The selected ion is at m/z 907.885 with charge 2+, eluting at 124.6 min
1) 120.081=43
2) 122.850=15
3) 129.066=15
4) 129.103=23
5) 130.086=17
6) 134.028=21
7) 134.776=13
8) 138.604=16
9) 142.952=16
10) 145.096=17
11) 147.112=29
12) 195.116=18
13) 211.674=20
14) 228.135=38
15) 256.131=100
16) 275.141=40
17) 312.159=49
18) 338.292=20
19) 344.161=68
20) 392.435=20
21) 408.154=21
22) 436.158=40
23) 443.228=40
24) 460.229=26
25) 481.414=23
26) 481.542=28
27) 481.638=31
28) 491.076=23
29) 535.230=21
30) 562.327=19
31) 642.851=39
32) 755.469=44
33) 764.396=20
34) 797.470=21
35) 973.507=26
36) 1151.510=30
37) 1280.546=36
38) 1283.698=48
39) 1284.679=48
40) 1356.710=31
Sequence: [+27.9949]-VFC[+58.0055]VEEEDSESSLQK
Estimated probability: 40%
Other candidates: something else (confidence 60%)
Precursor neutral mass: 1813.755 Da
Ions assigned: immonium F 120.081; y1-H2O 129.103; y1-NH3 130.086; y1 147.112; b2 275.141; a3 408.154; b3 436.158; b4 535.230; y5 562.327; y10 1151.510; y11 1280.546

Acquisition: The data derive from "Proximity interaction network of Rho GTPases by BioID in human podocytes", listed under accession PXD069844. The sample was obtained from Homo sapiens. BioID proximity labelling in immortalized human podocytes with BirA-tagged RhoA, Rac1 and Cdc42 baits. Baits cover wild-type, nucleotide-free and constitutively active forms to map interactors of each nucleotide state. Sample conditions: material: immortalized podocytes, streptavidin pulldown; treatment: BioID bait Cdc42; genotype: wild type. Enzyme used for proteolysis: trypsin. Acquisition was done on Orbitrap Fusion.